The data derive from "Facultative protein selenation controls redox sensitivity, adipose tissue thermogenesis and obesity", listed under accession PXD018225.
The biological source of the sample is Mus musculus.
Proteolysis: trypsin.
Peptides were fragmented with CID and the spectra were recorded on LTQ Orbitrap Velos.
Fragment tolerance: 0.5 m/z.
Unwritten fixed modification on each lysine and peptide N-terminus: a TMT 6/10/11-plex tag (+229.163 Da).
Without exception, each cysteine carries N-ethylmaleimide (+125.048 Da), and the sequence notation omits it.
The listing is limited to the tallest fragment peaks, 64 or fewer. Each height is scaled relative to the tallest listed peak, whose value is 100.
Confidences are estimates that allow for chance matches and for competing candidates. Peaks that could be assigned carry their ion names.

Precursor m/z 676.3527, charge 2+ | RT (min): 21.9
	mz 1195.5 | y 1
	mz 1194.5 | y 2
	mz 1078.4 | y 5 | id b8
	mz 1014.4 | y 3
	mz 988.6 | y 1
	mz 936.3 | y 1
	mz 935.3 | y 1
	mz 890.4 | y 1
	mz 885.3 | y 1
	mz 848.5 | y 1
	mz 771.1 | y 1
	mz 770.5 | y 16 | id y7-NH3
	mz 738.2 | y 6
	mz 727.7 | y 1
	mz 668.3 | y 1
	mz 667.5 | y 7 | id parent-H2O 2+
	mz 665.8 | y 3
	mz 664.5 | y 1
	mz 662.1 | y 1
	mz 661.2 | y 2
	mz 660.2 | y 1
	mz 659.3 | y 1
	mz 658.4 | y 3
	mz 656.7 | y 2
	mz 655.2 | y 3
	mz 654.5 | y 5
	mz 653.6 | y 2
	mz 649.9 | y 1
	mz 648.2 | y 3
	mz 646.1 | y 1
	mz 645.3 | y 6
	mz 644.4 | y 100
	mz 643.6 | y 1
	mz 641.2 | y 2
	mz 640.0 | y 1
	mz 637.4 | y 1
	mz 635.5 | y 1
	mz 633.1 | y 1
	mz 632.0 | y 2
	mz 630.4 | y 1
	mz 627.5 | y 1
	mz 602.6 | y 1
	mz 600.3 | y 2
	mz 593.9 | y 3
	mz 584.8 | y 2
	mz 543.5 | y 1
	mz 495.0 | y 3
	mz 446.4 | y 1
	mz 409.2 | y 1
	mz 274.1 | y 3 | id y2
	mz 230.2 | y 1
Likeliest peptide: GMM(ox)SPVTEVR
Probability correct: 0.40
Competing matches: GM(ox)MSPVTEVR [0.20]
The doubt is over which residue is modified.